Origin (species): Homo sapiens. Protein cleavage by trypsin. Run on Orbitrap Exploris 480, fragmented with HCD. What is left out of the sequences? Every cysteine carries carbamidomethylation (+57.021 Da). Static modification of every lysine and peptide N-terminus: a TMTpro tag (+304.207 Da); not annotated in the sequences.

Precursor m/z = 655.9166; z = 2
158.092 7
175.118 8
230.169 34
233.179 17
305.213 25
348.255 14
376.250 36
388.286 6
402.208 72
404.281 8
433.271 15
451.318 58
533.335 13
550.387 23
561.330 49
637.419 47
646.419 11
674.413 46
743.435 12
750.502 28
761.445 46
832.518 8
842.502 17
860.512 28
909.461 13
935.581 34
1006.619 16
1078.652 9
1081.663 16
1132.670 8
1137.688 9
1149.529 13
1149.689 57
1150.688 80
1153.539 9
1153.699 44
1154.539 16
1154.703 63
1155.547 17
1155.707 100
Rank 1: AGQLSVK
Chance of being right: 99%
Mods: only the fixed ones
Formula: C46[13C]14H105N11[15N]4O16
Calculated monoisotopic mass: 1309.8215 Da
Explained intensity: 45%
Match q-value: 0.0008
From protein: Complement component C8 gamma chain (C8G, P07360)
Position in protein: 143-149
Residues the ladder does not order: none
Fragment annotation: {"305.213": "whole tag", "348.255": "a1", "376.250": "b1", "433.271": "b2", "451.318": "y1", "533.335": "a3", "550.387": "y2", "561.330": "b3", "637.419": "y3", "646.419": "a4", "674.413": "b4", "743.435": "b5-H2O", "750.502": "y4", "761.445": "b5", "832.518": "a6", "842.502": "b6-H2O", "860.512": "b6", "935.581": "y6"}